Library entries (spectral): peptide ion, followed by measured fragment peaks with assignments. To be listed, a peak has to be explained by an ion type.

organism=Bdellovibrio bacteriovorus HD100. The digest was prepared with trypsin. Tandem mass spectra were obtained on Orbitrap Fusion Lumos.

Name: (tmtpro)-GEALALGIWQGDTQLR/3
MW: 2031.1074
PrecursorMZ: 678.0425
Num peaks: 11
159.091 30 immonium W
517.306 40 y4
562.312 55 b3
675.395 59 b4
689.355 89 y6
746.435 100 b5
817.417 39 y7
859.515 15 b6
916.537 69 b7
1003.489 64 y8
1173.599 16 y10
Estimated probability: 0.99

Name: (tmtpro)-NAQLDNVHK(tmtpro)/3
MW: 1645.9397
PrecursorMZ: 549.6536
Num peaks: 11
294.692 27 y2++
305.214 21 intact tag
419.258 10 b1
451.319 100 y1
490.294 15 b2
588.378 25 y2
618.352 25 b3
714.403 6 b4-NH3
846.463 10 b5
960.498 16 b6
1059.575 6 b7
Estimated probability: 0.99

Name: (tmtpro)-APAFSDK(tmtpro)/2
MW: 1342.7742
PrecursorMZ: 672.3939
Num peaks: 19
305.214 21 intact tag
316.165 3 internal PAF
348.256 30 a1
376.251 100 b1
451.319 36 y1
484.773 5 y6++
516.346 4 a3
518.223 5 internal PAFSD
544.340 12 b3
566.347 9 y2
653.378 21 y3
663.410 4 a4
691.409 12 b4
778.440 4 b5
800.447 17 y4
871.484 5 y5
893.468 15 b6
950.531 5 y6-H2O
968.536 89 y6
Estimated probability: 0.99